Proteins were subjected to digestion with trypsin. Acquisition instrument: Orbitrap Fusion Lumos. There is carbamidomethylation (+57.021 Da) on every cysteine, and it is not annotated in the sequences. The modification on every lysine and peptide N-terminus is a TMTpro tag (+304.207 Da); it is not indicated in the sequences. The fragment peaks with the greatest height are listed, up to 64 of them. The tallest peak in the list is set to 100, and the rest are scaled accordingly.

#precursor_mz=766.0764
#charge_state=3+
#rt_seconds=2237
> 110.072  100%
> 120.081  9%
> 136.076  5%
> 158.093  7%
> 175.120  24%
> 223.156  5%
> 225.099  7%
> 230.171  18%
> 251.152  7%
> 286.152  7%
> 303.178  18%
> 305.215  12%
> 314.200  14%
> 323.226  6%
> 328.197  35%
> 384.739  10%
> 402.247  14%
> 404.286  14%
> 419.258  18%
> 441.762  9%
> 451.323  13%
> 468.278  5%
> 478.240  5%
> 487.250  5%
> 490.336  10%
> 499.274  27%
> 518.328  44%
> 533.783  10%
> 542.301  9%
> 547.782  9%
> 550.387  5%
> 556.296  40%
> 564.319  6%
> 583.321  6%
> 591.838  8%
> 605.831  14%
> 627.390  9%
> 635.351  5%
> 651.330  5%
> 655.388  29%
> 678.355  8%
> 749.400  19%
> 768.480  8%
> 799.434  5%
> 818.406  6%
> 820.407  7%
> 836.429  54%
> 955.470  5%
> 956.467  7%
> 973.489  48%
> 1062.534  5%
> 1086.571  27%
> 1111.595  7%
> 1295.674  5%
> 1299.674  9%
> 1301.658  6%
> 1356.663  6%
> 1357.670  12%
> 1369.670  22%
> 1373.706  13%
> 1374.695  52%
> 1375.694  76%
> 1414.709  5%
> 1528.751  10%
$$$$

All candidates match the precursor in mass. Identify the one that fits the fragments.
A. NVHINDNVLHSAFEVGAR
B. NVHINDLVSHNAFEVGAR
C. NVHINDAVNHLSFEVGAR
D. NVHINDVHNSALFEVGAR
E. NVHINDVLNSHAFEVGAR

A, namely NVHINDNVLHSAFEVGAR. Count of matched b and y ions: 22 for A, 16 for B, 15 for C, 15 for D and 18 for E.

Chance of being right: 99%
Ions assigned: 110.072 = H immonium | 120.081 = F immonium | 158.093 = y1-17 | 175.120 = y1 | 223.156 = internal HI-28 | 225.099 = internal HS | 251.152 = internal HI | 286.152 = y3-17 | 303.178 = y3 | 305.215 = intact tag | 328.197 = b3^2 | 384.739 = b4^2 | 402.247 = y4 | 419.258 = b1 | 441.762 = b5^2 | 478.240 = y9-18^2 | 487.250 = y9^2 | 490.336 = a2 | 499.274 = b6^2 | 518.328 = b2 | 547.782 = b7-17^2 | 556.296 = b7^2 | 605.831 = b8^2 | 627.390 = a3 | 655.388 = b3 | 678.355 = y6 | 749.400 = y7 | 836.429 = y8 | 955.470 = y9-18 | 956.467 = y9-17 | 973.489 = y9 | 1086.571 = y10 | 1111.595 = b7 | 1299.674 = y12 | 1414.709 = y13 | 1528.751 = y14